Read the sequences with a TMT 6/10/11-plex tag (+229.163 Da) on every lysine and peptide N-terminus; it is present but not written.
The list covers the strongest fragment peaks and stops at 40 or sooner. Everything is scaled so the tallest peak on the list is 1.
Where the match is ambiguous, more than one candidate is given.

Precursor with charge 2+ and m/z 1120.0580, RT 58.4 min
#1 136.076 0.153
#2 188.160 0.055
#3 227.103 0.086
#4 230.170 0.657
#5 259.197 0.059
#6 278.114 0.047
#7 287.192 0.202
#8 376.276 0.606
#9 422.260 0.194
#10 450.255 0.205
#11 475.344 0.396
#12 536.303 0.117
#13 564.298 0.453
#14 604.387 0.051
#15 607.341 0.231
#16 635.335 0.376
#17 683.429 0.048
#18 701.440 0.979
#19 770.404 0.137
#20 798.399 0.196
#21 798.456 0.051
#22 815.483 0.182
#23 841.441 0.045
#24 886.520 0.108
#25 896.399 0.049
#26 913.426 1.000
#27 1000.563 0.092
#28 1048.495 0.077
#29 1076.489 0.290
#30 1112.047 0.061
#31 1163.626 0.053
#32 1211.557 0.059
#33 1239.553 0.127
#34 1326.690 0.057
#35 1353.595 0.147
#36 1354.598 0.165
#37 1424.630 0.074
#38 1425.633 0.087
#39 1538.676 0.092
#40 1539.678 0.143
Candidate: GYNAYDYYNANPEVK
Probability correct: 99%
Alternative assignments: none
Theoretical neutral mass: 2238.0999 Da
Mass error: +0.7 ppm
Share of listed intensity explained: 98%
Cleavages seen: 14 of 14
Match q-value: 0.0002
Organism: Drosophila melanogaster
Neutral mass: 2238.101 Da
Stretches of unproven order: none
What each peak is:
#1 136.076 0.153 immonium Y
#2 188.160 0.055 ?
#3 227.103 0.086 int. PE
#4 230.170 0.657 tag ion
#5 259.197 0.059 a1
#6 278.114 0.047 int. YN
#7 287.192 0.202 b1
#8 376.276 0.606 y1
#9 422.260 0.194 a2
#10 450.255 0.205 b2
#11 475.344 0.396 y2
#12 536.303 0.117 a3
#13 564.298 0.453 b3
#14 604.387 0.051 y3
#15 607.341 0.231 a4
#16 635.335 0.376 b4
#17 683.429 0.048 y4-H2O
#18 701.440 0.979 y4
#19 770.404 0.137 a5
#20 798.399 0.196 b5
#21 798.456 0.051 y5-NH3
#22 815.483 0.182 y5
#23 841.441 0.045 ?
#24 886.520 0.108 y6
#25 896.399 0.049 b6-NH3
#26 913.426 1.000 b6
#27 1000.563 0.092 y7
#28 1048.495 0.077 a7
#29 1076.489 0.290 b7
#30 1112.047 0.061 ?
#31 1163.626 0.053 y8
#32 1211.557 0.059 a8
#33 1239.553 0.127 b8
#34 1326.690 0.057 y9
#35 1353.595 0.147 b9
#36 1354.598 0.165 b9 iso1
#37 1424.630 0.074 b10
#38 1425.633 0.087 b10 iso1
#39 1538.676 0.092 b11
#40 1539.678 0.143 b11 iso1

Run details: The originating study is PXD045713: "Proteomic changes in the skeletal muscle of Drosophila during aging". This sample is of Drosophila melanogaster origin. Cleaved with trypsin. Measured on Orbitrap Fusion (HCD).